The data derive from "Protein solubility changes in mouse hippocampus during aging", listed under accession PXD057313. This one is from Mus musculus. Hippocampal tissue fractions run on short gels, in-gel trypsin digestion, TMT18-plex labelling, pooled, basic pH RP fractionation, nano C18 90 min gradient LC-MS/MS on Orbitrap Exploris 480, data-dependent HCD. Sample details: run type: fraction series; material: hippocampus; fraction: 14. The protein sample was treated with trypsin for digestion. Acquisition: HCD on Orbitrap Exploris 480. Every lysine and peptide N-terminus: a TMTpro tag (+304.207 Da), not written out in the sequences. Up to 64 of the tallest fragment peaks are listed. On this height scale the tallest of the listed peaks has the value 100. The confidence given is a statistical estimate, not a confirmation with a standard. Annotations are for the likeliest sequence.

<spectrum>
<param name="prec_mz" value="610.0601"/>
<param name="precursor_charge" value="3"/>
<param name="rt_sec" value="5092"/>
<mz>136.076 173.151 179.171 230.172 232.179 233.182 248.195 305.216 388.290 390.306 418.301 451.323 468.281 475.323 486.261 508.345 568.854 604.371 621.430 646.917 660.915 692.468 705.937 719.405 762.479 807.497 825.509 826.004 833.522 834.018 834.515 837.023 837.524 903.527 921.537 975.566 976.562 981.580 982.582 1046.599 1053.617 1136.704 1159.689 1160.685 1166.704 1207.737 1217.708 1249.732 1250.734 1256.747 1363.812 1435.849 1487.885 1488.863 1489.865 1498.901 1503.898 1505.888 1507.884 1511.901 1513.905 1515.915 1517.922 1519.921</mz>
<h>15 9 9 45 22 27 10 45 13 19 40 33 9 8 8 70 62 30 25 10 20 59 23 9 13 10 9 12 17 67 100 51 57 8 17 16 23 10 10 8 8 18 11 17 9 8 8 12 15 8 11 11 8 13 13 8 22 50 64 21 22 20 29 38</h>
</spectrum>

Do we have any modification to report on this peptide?
No, none to report.

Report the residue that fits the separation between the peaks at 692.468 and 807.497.
Measured gap 115.029 versus residue mass 115.027: a match to aspartate (D).

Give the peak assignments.
  451.323 y1
  508.345 y2
  621.430 y3
  692.468 y4
  807.497 y5
  921.537 y6
  705.937 y8++
  418.301 b1
  475.323 b2
  1136.704 b5
  568.854 b5++
  1207.737 b6
  604.371 b6++
  660.915 b7++
  903.527 y6-H2O
  390.306 a1
  719.405 int. GKND
  305.216 whole tag

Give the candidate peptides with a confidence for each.
IGKNDAIGK (very strong)

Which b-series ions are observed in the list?
b1, b2, b5, b6 and b7.